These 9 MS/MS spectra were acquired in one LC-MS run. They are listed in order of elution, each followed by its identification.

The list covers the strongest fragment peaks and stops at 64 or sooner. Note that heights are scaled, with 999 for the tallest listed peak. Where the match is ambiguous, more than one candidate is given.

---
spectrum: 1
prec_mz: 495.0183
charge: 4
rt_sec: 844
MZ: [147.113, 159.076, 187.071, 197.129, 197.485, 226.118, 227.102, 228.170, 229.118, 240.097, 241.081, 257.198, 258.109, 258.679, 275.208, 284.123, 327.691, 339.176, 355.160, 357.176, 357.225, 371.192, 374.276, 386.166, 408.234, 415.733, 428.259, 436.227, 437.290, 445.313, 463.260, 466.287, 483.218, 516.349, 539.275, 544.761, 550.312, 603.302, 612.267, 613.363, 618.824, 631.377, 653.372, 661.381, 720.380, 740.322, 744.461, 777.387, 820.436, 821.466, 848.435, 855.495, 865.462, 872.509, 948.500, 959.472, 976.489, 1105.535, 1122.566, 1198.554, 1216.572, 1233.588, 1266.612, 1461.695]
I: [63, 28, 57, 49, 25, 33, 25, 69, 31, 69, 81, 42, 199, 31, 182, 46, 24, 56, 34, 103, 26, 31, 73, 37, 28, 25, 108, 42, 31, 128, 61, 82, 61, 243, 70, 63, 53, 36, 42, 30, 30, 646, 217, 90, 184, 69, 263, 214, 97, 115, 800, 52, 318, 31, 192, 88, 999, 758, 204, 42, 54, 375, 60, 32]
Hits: {"RLSHPEGAQEQIDAAVKK": "high, 99%"}
Order not shown by the fragments: R1-S3, H4-E6, G7-A8
Peak identities:
976.489: b9
848.435: b8
1105.535: b10
631.377: y6
1233.588: b11
744.461: y7
516.349: y5
258.109: QE internal
948.500: a9
720.380: b6
275.208: y2
445.313: y4
357.176: QID internal
820.436: a8
959.472: b9-NH3
374.276: y3
228.170: VK internal
240.097: QE-H2O internal
147.113: y1
544.761: b10-NH3++
483.218: PEGAQ internal
187.071: EG internal
1216.572: b11-NH3
855.495: y8-NH3
284.123: PEG internal
257.198: y2-H2O
386.166: QEQ internal
355.160: PEGA internal
1461.695: b13
872.509: y8
371.192: EQI internal
258.679: y5++
229.118: ID internal
613.363: y6-H2O
159.076: EG-CO internal
357.225: b3
227.102: PE internal

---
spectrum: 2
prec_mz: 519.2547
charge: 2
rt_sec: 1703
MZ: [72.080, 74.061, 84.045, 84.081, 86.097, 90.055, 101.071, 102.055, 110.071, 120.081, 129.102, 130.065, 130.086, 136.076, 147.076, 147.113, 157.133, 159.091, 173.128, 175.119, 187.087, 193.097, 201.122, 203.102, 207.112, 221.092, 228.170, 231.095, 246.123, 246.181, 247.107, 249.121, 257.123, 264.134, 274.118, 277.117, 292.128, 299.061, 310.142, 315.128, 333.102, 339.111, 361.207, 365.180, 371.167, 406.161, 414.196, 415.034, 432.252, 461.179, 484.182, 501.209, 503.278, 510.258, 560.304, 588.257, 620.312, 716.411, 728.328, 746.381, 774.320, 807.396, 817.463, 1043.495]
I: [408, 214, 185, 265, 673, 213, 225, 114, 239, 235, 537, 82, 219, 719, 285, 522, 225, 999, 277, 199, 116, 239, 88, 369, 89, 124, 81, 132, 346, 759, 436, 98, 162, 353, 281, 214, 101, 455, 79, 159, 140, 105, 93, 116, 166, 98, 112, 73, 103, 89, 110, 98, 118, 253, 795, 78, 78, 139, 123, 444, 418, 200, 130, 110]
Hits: {"QYWGAADVK": "high, 99%"}
Order not shown by the fragments: Q1-Y2
Peak identities:
159.091: W immonium
560.304: y6
246.181: y2
136.076: Y immonium
129.102: y1-H2O
147.113: y1
746.381: y7
774.320: b7-H2O
72.080: V immonium
264.134: a2
274.118: b2-H2O
84.081: K-NH3 immonium
101.071: a1
130.086: y1-NH3
84.045: Q-NH3 immonium
315.128: GAAD internal
503.278: y5
365.180: y7-NH3++
292.128: b2
361.207: y3
461.179: b3-NH3
228.170: y2-H2O
588.257: b5-H2O

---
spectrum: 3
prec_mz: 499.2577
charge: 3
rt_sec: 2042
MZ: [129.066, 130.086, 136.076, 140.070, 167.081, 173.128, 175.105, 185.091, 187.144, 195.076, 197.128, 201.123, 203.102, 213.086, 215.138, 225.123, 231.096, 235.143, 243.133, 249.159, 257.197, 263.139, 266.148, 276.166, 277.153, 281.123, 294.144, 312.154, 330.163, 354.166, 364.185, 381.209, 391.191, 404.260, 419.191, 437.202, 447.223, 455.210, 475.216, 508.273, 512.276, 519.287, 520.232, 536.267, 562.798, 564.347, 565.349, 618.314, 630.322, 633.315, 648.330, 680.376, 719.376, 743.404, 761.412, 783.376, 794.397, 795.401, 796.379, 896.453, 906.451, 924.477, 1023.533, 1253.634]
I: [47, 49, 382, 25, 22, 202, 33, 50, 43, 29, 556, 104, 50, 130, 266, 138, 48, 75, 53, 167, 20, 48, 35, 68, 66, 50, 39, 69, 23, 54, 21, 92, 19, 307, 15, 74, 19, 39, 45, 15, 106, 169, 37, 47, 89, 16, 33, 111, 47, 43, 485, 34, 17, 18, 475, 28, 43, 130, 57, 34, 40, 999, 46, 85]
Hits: {"ELETVYLEDTRK": "high, 99%"}
Order not shown by the fragments: E1-L2, T10-K12
Peak identities:
924.477: y7
648.330: y5
761.412: y6
136.076: Y immonium
404.260: y3
215.138: a2
173.128: TV-CO internal
519.287: y4
249.159: YL-CO internal
225.123: b2-H2O
213.086: ET-H2O internal
618.314: y10-H2O++
512.276: y8++
201.123: TV internal
381.209: y6++
562.798: y9++
1253.634: y10
235.143: VY-CO internal
312.154: ETV-H2O internal
277.153: YL internal
354.166: b3-H2O
243.133: b2
203.102: ET-CO internal
130.086: y1-NH3
263.139: VY internal
231.096: ET internal
630.322: y5-H2O
455.210: b4-H2O
330.163: ETV internal
364.185: TVY internal
743.404: y6-H2O

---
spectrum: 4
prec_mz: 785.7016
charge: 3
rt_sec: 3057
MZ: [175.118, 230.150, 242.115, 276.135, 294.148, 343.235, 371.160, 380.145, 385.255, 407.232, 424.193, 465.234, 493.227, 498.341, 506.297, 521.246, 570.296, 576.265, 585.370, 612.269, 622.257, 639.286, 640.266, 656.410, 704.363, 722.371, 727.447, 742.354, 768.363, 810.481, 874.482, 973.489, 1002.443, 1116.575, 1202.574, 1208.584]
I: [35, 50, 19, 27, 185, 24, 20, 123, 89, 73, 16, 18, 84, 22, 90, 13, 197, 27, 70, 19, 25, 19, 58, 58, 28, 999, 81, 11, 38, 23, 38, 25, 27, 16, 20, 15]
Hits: {"SATESSFSDAGAQNQM(+15.99)AASLPIR": "fairly high, 90%"}
Order not shown by the fragments: S1-D9, A10-Q13, N14-Q15, P21-I22
Peak identities:
722.371: y14++
385.255: y3
727.447: y7
585.370: y5
656.410: y6
874.482: y8
175.118: y1
810.481: y8-CH4SO
498.341: y4
371.160: b4-H2O
242.115: b3-H2O
1116.575: y10

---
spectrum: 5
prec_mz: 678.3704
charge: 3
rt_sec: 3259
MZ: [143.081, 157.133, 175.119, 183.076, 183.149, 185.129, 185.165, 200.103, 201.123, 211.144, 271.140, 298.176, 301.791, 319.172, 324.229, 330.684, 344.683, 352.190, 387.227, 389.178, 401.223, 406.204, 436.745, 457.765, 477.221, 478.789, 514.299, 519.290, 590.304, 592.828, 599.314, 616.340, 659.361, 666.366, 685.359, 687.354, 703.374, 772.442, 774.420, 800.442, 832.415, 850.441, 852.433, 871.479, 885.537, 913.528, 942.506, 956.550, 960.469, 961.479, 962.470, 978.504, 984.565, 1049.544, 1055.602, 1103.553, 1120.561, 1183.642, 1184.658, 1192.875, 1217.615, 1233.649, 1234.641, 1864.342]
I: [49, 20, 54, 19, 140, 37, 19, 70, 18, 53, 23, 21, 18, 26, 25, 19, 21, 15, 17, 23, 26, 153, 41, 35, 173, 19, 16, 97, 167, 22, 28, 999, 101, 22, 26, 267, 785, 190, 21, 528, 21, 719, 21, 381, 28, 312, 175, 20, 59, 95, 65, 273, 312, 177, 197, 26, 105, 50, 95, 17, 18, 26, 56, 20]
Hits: {"IPGHGQPILAAQFSPISSGR": "high, 99%"}
Order not shown by the fragments: I1-P2, G3-Q6, S18-G19
Peak identities:
616.340: y6
703.374: y7
850.441: y8
800.442: b8
984.565: b10
913.528: b9
978.504: y9
687.354: b7
1055.602: b11
772.442: a8
1049.544: y10
477.221: PGHGQ internal
590.304: b6
406.204: y4
183.149: a2
1120.561: y11
659.361: a7
519.290: y5
961.479: y9-NH3
200.103: AQ internal
175.119: y1
211.144: b2
1183.642: b12
143.081: AA internal
185.129: LA internal
599.314: y6-NH3
1103.553: y11-NH3
685.359: y7-H2O
319.172: y3
1233.649: y12
324.229: PIL internal
389.178: y4-NH3
271.140: AAQ internal
298.176: SPI internal
832.415: y8-H2O
157.133: LA-CO internal
201.123: IS internal
352.190: y7++

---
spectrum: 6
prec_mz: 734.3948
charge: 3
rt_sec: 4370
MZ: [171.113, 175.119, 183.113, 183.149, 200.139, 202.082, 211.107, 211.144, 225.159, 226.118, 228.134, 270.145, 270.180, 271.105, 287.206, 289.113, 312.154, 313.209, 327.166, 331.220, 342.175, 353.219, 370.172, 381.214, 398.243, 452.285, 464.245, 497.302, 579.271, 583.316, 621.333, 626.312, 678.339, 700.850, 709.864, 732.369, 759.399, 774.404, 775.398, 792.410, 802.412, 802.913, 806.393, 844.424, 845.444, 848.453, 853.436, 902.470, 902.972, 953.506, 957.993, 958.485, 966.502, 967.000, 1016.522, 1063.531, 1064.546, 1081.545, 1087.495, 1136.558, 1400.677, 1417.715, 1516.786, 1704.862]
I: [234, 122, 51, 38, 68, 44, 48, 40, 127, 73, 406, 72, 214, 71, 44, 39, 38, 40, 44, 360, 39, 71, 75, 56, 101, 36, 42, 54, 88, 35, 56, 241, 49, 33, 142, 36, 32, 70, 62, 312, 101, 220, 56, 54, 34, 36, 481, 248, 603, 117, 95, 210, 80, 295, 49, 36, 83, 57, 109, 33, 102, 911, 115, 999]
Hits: {"GLVQVTSVPQTLADFAAGDRR": "high, 99%"}
Order not shown by the fragments: G1-L2, P9-D14, F15-D19
Peak identities:
1704.862: y16
1417.715: y13
228.134: VQ internal
331.220: y2
792.410: y7
902.470: y17++
626.312: PQTLAD internal
171.113: b2
270.180: b3
175.119: y1
1516.786: y14
398.243: b4
802.412: y15++
957.993: y18-NH3++
966.502: y18++
226.118: PQ internal
774.404: y7-H2O
200.139: VQ-CO internal
381.214: b4-NH3
844.424: y16-NH3++
327.166: PQT internal
313.209: y2-H2O
700.850: y13-NH3++
Likely also present: SGGSVQGAIEHLLGGS/2 at m/z 734.87, with b3 202.082, b4 289.113, y6 583.316, y10 953.506

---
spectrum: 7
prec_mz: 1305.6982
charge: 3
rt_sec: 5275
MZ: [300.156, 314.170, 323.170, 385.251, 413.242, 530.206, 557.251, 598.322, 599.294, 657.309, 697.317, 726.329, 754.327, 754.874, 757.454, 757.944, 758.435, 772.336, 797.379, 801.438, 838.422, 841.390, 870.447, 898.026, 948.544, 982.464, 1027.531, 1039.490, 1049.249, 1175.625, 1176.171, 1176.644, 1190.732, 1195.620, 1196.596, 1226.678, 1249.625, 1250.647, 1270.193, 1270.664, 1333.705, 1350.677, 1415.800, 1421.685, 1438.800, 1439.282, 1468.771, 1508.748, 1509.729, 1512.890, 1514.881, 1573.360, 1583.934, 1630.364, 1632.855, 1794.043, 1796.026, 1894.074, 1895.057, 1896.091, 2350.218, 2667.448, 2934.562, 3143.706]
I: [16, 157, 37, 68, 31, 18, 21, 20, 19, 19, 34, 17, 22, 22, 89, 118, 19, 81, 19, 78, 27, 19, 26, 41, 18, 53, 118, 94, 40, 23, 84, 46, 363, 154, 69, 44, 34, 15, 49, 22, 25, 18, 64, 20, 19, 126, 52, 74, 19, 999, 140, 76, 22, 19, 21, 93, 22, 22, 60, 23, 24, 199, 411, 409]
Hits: {"LEAVEDDPLGPLGASTPAATDTPLAPPQPPLKEQLPLR": "fairly high, 90%"}
Order not shown by the fragments: L1-A3, E5-D6, P8-L9, P11-L12, G13-T22, P23-L24, P26-Q28, P29-L35, P36-R38
Peak identities:
1512.890: y13
3143.706: y31
1190.732: y10
314.170: b3
1039.490: b10
1794.043: y16
772.336: b7
385.251: y3
982.464: b9
323.170: PPQ internal
1249.625: b12
413.242: b4
1333.705: y26++
754.327: b7-H2O
1583.934: y14
557.251: PAATDT internal
1438.800: y28++
657.309: b6
300.156: EAV internal

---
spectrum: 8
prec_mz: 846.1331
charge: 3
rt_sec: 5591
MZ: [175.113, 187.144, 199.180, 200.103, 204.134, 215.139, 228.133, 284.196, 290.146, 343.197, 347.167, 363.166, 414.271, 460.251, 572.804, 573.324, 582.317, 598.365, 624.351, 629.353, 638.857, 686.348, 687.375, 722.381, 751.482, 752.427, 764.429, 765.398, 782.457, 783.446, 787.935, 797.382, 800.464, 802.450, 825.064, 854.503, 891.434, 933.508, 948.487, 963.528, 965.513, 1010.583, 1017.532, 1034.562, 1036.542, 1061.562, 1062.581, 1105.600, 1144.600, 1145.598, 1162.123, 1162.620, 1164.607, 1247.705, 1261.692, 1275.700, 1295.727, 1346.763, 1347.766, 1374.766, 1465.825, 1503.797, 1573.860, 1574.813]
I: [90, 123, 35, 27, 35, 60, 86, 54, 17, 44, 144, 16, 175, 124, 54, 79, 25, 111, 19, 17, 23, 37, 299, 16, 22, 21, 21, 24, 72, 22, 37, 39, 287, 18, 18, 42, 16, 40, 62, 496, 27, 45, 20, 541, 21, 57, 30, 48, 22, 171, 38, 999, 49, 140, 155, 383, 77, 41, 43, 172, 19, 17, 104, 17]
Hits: {"TLQVRPSPPEGLVQAYLNLIGDR": "high, 99%"}
Order not shown by the fragments: T1-L2, V4-R5, P6-S7, P8-E10, N18-L19, D22-R23
Peak identities:
1162.620: b11
1034.562: y9
963.528: y8
1275.700: b12
687.375: y6
800.464: y7
1374.766: b13
1145.598: b11-NH3
1261.692: y11
347.167: y3
1247.705: a12
460.251: y4
187.144: a2
598.365: b5
1573.860: b15
228.133: QV internal
782.457: b7
215.139: b2
284.196: LIG internal
572.804: b11-H2O++
1105.600: b10
343.197: b3
200.103: QA internal
783.446: y7-NH3
1144.600: b11-H2O
764.429: b7-H2O
1017.532: y9-NH3
629.353: b12-H2O++
290.146: y2
363.166: QAY internal

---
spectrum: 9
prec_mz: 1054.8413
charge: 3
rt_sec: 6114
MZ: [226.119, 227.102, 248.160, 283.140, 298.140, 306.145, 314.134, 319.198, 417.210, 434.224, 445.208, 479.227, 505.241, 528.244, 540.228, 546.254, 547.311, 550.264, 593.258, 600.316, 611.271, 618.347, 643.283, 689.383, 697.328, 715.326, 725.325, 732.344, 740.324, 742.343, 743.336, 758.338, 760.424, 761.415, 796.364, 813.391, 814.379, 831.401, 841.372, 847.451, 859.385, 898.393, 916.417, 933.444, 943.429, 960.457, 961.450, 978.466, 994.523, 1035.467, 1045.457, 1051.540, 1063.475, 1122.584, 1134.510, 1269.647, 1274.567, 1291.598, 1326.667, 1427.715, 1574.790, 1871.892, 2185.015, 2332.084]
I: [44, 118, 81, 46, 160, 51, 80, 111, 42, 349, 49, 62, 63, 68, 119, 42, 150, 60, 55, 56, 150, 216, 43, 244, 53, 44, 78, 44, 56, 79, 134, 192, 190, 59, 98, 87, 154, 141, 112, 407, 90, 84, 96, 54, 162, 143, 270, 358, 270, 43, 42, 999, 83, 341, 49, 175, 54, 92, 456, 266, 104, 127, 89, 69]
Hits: {"TYNGPQVAFPDTPEAFTGFAGFSAAAIDATK": "high, 99%"}
Order not shown by the fragments: T1-A8, P10-T12, P13-A15, T30-K31
Peak identities:
1051.540: y11
1326.667: y14
847.451: y9
978.466: b9
434.224: y4
1122.584: y12
961.450: b9-NH3
994.523: y10
1427.715: y15
689.383: y7
618.347: y6
760.424: y8
1269.647: y13
298.140: PEA internal
814.379: b8-NH3
611.271: PDTPEA internal
547.311: y5
960.457: b9-H2O
831.401: b8
743.336: b7-NH3
1871.892: y19
540.228: PDTPE internal
227.102: PE internal
319.198: y3
1574.790: y16
1291.598: b12
2185.015: y22
813.391: b8-H2O
248.160: y2
314.134: PDT internal
742.343: b7-H2O
2332.084: y23
1274.567: b12-NH3
306.145: FTG internal
445.208: PEAF internal
283.140: GPQ internal
226.119: PQ internal
643.283: b6-H2O
546.254: PEAFT internal

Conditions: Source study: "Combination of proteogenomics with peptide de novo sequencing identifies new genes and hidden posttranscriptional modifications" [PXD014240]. The sample was sourced from Sordaria macrospora. Sample details: strain: R19027 (wild type); genotype: wild type; genome: PRJNA391581; material: mycelium; time: 7 days; medium: BMM liquid medium; method: trypsin digestion, pH 8. Enzymatic digestion was performed using trypsin.